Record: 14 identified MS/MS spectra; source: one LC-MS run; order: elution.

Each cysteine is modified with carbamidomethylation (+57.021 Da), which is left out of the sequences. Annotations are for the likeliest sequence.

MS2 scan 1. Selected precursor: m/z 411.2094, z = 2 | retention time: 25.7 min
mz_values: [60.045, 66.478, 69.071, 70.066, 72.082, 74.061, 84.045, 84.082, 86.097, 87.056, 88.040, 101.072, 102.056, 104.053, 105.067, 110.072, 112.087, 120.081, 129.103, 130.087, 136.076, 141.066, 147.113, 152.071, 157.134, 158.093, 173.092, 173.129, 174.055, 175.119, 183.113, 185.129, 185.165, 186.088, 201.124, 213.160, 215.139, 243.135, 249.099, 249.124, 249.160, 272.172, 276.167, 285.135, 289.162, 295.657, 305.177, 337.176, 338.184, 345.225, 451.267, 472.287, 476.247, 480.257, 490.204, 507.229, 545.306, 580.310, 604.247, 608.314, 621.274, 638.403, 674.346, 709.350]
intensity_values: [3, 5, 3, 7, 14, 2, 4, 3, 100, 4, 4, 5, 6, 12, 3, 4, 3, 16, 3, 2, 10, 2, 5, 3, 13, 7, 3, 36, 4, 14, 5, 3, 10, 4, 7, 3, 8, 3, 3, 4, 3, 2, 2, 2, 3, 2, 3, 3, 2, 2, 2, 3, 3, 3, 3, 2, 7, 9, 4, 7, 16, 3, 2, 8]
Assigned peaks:
175.119 y1
345.225 y3
545.306 y5
674.346 y6
158.093 y1-NH3
249.124 a2
84.045 immonium E-H2O
86.097 immonium L/I
102.056 immonium E
112.087 immonium R-NH3
120.081 immonium F
Sequence: FEEAGLR
Confidence in the match: fairly confident

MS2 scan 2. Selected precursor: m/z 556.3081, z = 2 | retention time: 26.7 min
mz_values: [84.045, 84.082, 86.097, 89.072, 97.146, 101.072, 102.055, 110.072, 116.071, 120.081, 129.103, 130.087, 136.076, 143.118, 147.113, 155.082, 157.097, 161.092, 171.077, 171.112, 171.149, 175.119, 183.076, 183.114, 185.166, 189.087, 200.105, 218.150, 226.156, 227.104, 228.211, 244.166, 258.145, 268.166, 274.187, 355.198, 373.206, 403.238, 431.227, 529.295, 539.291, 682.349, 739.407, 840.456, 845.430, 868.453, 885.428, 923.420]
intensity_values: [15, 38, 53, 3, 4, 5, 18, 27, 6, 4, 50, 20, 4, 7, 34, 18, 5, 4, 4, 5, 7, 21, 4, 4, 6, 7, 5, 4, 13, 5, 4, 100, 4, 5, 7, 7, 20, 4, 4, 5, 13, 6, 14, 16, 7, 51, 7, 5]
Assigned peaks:
147.113 y1
244.166 y2
373.206 y3
539.291 b5
739.407 b7
868.453 b8
129.103 y1-H2O
130.087 y1-NH3
226.156 y2-H2O
355.198 y3-H2O
840.456 a8
143.118 int(LG-CO)
155.082 int(GP)
171.112 int(LG)
227.104 int(EP)
268.166 int(LGP)
84.045 immonium E-H2O
84.082 immonium K-NH3
86.097 immonium L/I
102.055 immonium E
Sequence: RLGPDSIEPK
Confidence in the match: fairly confident

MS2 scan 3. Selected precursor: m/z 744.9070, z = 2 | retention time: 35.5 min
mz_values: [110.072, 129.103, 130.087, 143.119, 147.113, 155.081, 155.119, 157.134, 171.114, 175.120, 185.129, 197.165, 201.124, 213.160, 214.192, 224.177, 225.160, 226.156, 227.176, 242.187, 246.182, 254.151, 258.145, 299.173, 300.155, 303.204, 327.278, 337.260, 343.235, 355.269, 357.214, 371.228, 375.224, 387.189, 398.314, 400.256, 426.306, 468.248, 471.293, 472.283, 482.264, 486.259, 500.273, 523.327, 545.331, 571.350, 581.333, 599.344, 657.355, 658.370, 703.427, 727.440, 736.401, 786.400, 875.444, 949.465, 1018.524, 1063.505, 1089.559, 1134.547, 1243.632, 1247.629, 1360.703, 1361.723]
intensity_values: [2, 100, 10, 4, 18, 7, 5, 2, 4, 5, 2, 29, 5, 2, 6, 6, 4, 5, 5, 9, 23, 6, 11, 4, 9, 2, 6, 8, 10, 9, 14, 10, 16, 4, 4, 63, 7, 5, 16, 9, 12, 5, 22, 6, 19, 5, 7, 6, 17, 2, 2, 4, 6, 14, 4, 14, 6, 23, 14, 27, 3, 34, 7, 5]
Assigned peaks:
147.113 y1
246.182 y2
303.204 y3
400.256 y4
471.293 y5
657.355 y7
786.400 y8
949.465 y9
1063.505 y10
1134.547 y11
1247.629 y12
1360.703 y13
242.187 b2
355.269 b3
426.306 b4
1018.524 b9
1089.559 b10
1243.632 b12
129.103 y1-H2O
130.087 y1-NH3
224.177 b2-H2O
225.160 b2-NH3
337.260 b3-H2O
523.327 b5-NH3
214.192 a2
327.278 a3
398.314 a4
736.401 parent-NH3(2+)
155.081 int(PG)
157.134 int(LA-CO)
185.129 int(LA)
227.176 int(IL)
254.151 int(PGV)
299.173 int(LAN)
Sequence: KILANYEGEAPGVK
Confidence in the match: confident

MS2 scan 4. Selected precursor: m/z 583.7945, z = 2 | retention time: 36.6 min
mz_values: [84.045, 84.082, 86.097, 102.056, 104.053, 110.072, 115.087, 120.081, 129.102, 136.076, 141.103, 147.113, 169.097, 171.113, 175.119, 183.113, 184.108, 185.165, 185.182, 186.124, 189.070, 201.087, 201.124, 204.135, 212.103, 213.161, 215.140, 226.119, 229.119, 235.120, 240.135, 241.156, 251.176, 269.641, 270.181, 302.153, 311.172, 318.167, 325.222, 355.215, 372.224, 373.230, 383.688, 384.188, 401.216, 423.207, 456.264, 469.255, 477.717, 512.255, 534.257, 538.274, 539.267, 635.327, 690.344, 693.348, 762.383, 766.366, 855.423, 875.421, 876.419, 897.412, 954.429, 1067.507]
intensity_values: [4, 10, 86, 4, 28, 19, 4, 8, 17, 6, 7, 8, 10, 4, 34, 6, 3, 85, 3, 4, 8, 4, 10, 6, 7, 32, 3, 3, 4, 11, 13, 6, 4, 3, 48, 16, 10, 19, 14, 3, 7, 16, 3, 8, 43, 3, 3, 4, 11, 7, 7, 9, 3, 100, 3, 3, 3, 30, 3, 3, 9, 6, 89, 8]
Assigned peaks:
175.119 y1
538.274 y4
635.327 y5
318.167 y5(2+)
897.412 y7
954.429 y8
477.717 y8(2+)
1067.507 y9
534.257 y9(2+)
213.161 b2
270.181 b3
401.216 b4
766.366 b7
383.688 b7(2+)
384.188 y3-NH3
423.207 b8-H2O(2+)
185.165 a2
373.230 a4
171.113 int(LG)
189.070 int(GM)
235.120 int(PH)
302.153 int(LGM)
84.045 immonium E-H2O
86.097 immonium L/I
102.056 immonium E
104.053 immonium M
110.072 immonium H
Sequence: VLGMMPHPER
Confidence in the match: confident

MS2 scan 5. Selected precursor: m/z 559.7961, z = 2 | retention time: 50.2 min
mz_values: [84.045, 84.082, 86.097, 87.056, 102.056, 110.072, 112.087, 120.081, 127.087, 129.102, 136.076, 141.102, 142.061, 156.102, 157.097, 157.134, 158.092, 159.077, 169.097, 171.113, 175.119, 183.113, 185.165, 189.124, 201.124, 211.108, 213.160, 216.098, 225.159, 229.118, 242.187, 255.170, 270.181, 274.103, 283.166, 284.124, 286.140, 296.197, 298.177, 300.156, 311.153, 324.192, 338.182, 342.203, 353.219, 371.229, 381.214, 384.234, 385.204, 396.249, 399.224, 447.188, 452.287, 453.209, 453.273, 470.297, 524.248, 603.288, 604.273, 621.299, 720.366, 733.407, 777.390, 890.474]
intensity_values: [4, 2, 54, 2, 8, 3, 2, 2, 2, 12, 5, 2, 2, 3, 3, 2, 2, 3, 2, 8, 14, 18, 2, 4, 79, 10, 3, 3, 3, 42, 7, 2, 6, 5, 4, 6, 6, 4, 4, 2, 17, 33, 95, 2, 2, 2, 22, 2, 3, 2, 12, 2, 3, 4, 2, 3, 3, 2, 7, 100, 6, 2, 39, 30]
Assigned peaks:
175.119 y1
338.182 y2
453.209 y3
524.248 y4
621.299 y5
311.153 y5(2+)
720.366 y6
777.390 y7
890.474 y8
229.118 b2
342.203 b3
399.224 b4
158.092 y1-NH3
603.288 y5-H2O
604.273 y5-NH3
211.108 b2-H2O
324.192 b3-H2O
381.214 b4-H2O
102.056 a1
201.124 a2
371.229 a4
129.102 int(GV-CO)
141.102 int(PA-CO)
157.097 int(GV)
169.097 int(PA)
171.113 int(LG)
185.165 int(VL-CO)
213.160 int(VL)
270.181 int(VLG)
284.124 int(PAD)
447.188 int(PADY)
84.045 immonium E-H2O
86.097 immonium L/I
112.087 immonium R-NH3
136.076 immonium Y
Sequence: EVLGVPADYR
Confidence in the match: confident

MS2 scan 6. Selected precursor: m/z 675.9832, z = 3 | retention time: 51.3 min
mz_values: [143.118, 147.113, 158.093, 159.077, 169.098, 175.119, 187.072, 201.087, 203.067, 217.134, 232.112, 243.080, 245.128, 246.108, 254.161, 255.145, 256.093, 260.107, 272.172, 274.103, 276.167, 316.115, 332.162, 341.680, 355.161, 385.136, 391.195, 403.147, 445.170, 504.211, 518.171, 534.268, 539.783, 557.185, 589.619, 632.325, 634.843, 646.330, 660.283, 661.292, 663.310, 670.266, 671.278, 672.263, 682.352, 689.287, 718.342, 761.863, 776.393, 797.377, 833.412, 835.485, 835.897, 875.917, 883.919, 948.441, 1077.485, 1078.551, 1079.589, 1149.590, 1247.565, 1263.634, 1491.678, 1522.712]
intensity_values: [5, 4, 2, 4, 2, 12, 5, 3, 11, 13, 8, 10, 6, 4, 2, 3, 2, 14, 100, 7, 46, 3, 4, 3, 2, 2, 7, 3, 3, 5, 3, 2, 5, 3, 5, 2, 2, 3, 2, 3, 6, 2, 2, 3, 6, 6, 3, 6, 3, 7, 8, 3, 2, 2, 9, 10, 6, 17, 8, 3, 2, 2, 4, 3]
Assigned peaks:
175.119 y1
276.167 y2
391.195 y3
682.352 y5
341.680 y5(2+)
797.377 y6
1078.551 y9
539.783 y9(2+)
1149.590 y10
1263.634 y11
632.325 y11(2+)
718.342 y13(2+)
1522.712 y14
761.863 y14(2+)
883.919 y16(2+)
589.619 y16(3+)
260.107 b2
158.093 y1-NH3
232.112 a2
332.162 int(PFS)
504.211 int(PFSGD)
Sequence: VCPFSGDNAPAIDYKDTR
Confidence in the match: confident

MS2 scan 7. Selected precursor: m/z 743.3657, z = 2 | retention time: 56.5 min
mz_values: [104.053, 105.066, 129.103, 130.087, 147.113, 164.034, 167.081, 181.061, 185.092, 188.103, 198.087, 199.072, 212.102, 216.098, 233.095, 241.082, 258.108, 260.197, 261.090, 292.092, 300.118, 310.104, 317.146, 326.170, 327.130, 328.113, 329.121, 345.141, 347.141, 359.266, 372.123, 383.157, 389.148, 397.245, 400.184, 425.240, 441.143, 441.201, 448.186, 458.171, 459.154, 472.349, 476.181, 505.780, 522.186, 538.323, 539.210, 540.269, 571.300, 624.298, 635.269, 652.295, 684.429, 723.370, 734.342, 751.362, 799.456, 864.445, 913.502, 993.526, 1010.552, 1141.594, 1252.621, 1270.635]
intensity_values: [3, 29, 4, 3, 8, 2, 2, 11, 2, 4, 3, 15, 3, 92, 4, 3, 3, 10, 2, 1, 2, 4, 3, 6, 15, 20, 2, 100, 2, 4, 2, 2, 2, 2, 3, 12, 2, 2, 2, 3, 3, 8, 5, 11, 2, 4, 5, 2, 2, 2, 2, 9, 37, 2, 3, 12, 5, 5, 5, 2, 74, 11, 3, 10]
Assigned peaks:
147.113 y1
260.197 y2
359.266 y3
472.349 y4
684.429 y6
799.456 y7
913.502 y8
1010.552 y9
505.780 y9(2+)
1141.594 y10
571.300 y10(2+)
1270.635 y11
216.098 b2
345.141 b3
476.181 b4
129.103 y1-H2O
130.087 y1-NH3
993.526 y9-NH3
1252.621 y11-H2O
198.087 b2-H2O
199.072 b2-NH3
327.130 b3-H2O
328.113 b3-NH3
458.171 b4-H2O
459.154 b4-NH3
188.103 a2
317.146 a3
448.186 a4
212.102 int(PN)
233.095 int(EM-CO)
258.108 int(QE)
261.090 int(EM)
326.170 int(PDL)
389.148 int(QEM)
425.240 int(PDLV)
441.201 int(DPDL)
538.323 int(PDLVI)
539.210 int(PNDPD)
652.295 int(PNDPDL)
104.053 immonium M
Sequence: SQEMPNDPDLVIK
Confidence in the match: confident

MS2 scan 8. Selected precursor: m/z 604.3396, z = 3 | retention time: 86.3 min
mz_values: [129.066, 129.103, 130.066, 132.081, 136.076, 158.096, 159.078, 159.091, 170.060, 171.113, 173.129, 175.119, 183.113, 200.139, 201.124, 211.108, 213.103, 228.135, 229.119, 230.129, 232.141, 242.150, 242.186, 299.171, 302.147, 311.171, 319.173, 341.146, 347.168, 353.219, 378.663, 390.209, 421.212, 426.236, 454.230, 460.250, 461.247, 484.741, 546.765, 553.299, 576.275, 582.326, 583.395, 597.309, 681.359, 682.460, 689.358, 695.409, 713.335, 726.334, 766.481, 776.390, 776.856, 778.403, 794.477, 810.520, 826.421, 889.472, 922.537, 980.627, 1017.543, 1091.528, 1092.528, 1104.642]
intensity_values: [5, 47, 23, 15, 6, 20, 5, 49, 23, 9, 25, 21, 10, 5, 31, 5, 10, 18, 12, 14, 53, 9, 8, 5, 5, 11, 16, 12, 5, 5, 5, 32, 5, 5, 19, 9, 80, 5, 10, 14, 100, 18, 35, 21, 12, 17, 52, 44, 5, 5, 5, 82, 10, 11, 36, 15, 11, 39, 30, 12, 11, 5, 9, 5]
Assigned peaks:
175.119 y1
232.141 y2
319.173 y3
390.209 y4
461.247 y5
576.275 y6
689.358 y7
776.390 y8
889.472 y9
1017.543 y10
242.186 b2
582.326 b6
695.409 b7
794.477 b8
922.537 b9
302.147 y3-NH3
1104.642 b11-H2O
766.481 a8
129.066 int(GA)
159.078 int(AS)
173.129 int(LS-CO)
183.113 int(LS-H2O)
200.139 int(VQ-CO)
201.124 int(LS)
228.135 int(VQ)
229.119 int(LD)
242.150 int(QL)
341.146 int(PDGA)
454.230 int(PDGAL)
553.299 int(PDGALV)
Sequence: KLPDGALVQLSLDAASGR
Confidence in the match: confident

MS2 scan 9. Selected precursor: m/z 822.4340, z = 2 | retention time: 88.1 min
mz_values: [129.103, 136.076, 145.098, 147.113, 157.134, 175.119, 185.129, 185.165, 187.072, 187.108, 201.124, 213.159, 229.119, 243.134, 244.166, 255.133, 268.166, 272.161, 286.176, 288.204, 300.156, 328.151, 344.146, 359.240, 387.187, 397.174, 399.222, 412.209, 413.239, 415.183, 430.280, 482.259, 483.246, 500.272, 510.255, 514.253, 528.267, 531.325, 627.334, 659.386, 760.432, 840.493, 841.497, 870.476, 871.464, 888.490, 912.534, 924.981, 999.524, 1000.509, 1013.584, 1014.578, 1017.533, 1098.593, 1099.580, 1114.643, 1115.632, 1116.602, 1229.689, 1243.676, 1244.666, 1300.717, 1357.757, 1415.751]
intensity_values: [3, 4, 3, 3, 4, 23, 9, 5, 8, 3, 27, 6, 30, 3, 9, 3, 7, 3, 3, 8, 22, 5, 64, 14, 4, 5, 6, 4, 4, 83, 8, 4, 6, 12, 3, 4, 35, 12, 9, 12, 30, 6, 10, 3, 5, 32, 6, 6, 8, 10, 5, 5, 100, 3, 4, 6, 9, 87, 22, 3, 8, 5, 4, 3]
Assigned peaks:
175.119 y1
288.204 y2
359.240 y3
430.280 y4
531.325 y5
659.386 y6
760.432 y7
888.490 y8
1017.533 y9
1116.602 y10
1229.689 y11
1300.717 y12
1415.751 y13
229.119 b2
344.146 b3
415.183 b4
528.267 b5
627.334 b6
870.476 y8-H2O
871.464 y8-NH3
999.524 y9-H2O
1000.509 y9-NH3
1098.593 y10-H2O
1099.580 y10-NH3
397.174 b4-H2O
510.255 b5-H2O
201.124 a2
387.187 a4
500.272 a5
157.134 int(AL-CO)
185.129 int(AL)
185.165 int(LV-CO)
187.072 int(DA)
213.159 int(LV)
300.156 int(LDA)
399.222 int(DALV)
413.239 int(LDAL)
Sequence: DLDALVEQTQTAALR
Confidence in the match: confident

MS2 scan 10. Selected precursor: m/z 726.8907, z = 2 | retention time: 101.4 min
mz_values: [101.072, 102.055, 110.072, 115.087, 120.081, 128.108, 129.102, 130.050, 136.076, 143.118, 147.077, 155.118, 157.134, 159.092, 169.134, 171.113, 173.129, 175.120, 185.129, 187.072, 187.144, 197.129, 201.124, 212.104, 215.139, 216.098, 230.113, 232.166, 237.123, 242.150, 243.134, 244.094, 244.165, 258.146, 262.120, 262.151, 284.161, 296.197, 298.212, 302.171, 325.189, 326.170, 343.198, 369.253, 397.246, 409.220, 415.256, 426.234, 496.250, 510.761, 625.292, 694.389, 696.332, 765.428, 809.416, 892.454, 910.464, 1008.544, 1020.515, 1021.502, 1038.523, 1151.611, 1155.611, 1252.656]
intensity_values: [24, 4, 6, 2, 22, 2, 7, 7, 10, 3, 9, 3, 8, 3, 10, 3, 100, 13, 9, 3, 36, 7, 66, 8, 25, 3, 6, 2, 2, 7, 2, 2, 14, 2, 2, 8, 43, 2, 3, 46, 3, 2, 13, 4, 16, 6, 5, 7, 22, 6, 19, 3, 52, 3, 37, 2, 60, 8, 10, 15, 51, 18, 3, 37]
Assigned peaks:
175.120 y1
262.151 y2
409.220 y3
496.250 y4
625.292 y5
696.332 y6
809.416 y7
910.464 y8
1038.523 y9
1151.611 y10
1252.656 y11
201.124 b2
302.171 b3
415.256 b4
892.454 y8-H2O
1020.515 y9-H2O
1021.502 y9-NH3
510.761 y9-H2O(2+)
284.161 b3-H2O
397.246 b4-H2O
173.129 a2
157.134 int(LA-CO)
185.129 int(LA)
187.144 int(TL-CO)
197.129 int(TL-H2O)
212.104 int(QT-H2O)
215.139 int(TL)
230.113 int(QT)
242.150 int(LQ)
325.189 int(TLQ-H2O)
343.198 int(TLQ)
101.072 immonium Q
102.055 immonium E
120.081 immonium F
Sequence: TVTLQTLAESFSR
Confidence in the match: confident

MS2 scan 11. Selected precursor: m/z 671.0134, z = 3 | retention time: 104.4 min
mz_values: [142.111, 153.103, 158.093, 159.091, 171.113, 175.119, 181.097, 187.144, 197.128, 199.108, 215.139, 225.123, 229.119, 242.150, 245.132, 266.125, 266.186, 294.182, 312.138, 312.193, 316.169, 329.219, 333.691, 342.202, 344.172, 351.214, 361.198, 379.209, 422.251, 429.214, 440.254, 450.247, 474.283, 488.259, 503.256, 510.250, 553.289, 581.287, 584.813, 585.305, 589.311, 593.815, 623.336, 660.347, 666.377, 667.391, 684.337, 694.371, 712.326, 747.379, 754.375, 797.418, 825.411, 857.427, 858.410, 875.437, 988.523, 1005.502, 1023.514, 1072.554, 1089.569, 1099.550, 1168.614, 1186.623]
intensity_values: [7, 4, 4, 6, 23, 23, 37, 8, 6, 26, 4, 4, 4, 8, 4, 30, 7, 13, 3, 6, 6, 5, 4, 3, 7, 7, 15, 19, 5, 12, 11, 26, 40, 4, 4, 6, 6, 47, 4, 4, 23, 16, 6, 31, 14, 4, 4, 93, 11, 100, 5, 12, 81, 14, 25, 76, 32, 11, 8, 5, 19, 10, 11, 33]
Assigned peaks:
175.119 y1
361.198 y2
474.283 y3
589.311 y4
660.347 y5
747.379 y6
875.437 y7
988.523 y8
1089.569 y9
1186.623 y10
593.815 y10(2+)
266.125 b3
379.209 b4
450.247 b5
581.287 b6
694.371 b7
825.411 b8
1023.514 b10
158.093 y1-NH3
344.172 y2-NH3
857.427 y7-H2O
858.410 y7-NH3
429.214 y7-H2O(2+)
1168.614 y10-H2O
584.813 y10-H2O(2+)
585.305 y10-NH3(2+)
1005.502 b10-H2O
503.256 b10-H2O(2+)
351.214 a4
422.251 a5
553.289 a6
666.377 a7
797.418 a8
171.113 int(PT-CO)
181.097 int(PT-H2O)
187.144 int(TL-CO)
197.128 int(TL-H2O)
199.108 int(PT)
215.139 int(TL)
229.119 int(DL)
242.150 int(LQ)
245.132 int(ML)
294.182 int(PTL-H2O)
312.193 int(PTL)
316.169 int(IAM)
440.254 int(PTLQ)
159.091 immonium W
Sequence: AGHIAMLMPTLQSADLWR
Confidence in the match: confident

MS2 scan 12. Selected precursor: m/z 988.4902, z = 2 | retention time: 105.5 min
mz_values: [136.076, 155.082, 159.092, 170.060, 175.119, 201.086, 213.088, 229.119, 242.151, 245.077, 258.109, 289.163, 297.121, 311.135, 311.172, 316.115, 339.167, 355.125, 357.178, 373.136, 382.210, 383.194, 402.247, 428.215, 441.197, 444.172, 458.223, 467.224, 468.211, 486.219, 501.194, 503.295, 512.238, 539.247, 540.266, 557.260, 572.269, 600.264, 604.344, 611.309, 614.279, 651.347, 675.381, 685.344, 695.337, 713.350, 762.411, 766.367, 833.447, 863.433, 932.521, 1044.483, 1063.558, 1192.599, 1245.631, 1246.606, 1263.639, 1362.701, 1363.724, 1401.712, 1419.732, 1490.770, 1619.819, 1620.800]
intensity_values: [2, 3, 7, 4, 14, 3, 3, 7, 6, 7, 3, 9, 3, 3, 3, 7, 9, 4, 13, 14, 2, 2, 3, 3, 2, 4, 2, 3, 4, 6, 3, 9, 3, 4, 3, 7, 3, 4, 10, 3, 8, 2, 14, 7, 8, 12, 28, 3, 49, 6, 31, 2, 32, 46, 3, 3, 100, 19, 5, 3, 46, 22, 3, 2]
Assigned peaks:
175.119 y1
289.163 y2
402.247 y3
503.295 y4
604.344 y5
675.381 y6
762.411 y7
833.447 y8
932.521 y9
1063.558 y10
1192.599 y11
1263.639 y12
1362.701 y13
1419.732 y14
1490.770 y15
1619.819 y16
242.151 b3
357.178 b4
486.219 b5
557.260 b6
614.279 b7
713.350 b8
1245.631 y12-H2O
1246.606 y12-NH3
1401.712 y14-H2O
339.167 b4-H2O
468.211 b5-H2O
539.247 b6-H2O
695.337 b8-H2O
458.223 a5
201.086 int(EA)
229.119 int(LD)
245.077 int(DE)
258.109 int(EAG)
316.115 int(DEA)
373.136 int(DEAG)
Sequence: GALDEAGVAEMVASATTLNR
Confidence in the match: confident

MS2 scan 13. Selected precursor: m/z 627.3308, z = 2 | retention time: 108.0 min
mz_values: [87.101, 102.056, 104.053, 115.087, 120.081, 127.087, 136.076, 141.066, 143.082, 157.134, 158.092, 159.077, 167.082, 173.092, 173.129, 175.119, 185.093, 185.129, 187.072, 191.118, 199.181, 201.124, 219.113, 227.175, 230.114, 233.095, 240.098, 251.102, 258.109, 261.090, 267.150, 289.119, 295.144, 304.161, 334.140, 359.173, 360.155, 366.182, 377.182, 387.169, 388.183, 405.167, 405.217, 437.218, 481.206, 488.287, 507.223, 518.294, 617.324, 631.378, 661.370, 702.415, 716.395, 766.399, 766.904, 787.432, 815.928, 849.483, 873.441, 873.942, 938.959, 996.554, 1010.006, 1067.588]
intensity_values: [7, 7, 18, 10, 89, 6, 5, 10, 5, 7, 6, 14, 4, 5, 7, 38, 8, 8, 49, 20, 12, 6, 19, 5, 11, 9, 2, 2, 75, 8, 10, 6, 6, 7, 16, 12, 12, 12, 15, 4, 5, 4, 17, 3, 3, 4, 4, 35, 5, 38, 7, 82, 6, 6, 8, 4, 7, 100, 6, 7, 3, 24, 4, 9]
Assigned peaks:
175.119 y1
304.161 y2
518.294 y4
631.378 y5
702.415 y6
849.483 y7
996.554 y8
1067.588 y9
187.072 b2
258.109 b3
158.092 y1-NH3
388.183 y3-NH3
240.098 b3-H2O
387.169 b4-H2O
159.077 a2
230.114 a3
157.134 int(AL-CO)
185.129 int(AL)
191.118 int(AF-CO)
199.181 int(LL-CO)
219.113 int(AF)
227.175 int(LL)
267.150 int(FF-CO)
295.144 int(FF)
334.140 int(DAF)
366.182 int(AFF)
437.218 int(AFFA)
481.206 int(DAFF)
102.056 immonium E
120.081 immonium F
Sequence: ADAFFALLTER
Confidence in the match: confident

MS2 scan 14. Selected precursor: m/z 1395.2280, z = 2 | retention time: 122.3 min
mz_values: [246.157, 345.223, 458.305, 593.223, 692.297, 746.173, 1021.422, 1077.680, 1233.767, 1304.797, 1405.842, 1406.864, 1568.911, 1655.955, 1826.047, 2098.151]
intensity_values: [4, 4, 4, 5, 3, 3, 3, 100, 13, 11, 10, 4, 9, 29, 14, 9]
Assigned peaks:
246.157 y2
345.223 y3
458.305 y4
1077.680 y11
1233.767 y13
1304.797 y14
1405.842 y15
1568.911 y16
1655.955 y17
1826.047 y19
2098.151 y22
593.223 b5
692.297 b6
1021.422 b10
Sequence: DAYNEVGSQGISYTAGVPPVAAAILVAR
Confidence in the match: fairly confident

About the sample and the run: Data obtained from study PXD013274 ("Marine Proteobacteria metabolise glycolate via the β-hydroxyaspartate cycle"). Organism of origin: Paracoccus denitrificans PD1222. The study asks how marine Proteobacteria assimilate glyoxylate derived from glycolate, and proposes the β-hydroxyaspartate cycle. The proteome of Paracoccus denitrificans grown on glycolate was compared with growth on succinate, with four replicate cultures per carbon source. The sample: strain: PD1222; material: cells; time: mid-exponential phase; extract: SDS lysate, tryptic peptides (SP3). Protein digestion was performed with trypsin. The spectra were recorded on Q Exactive.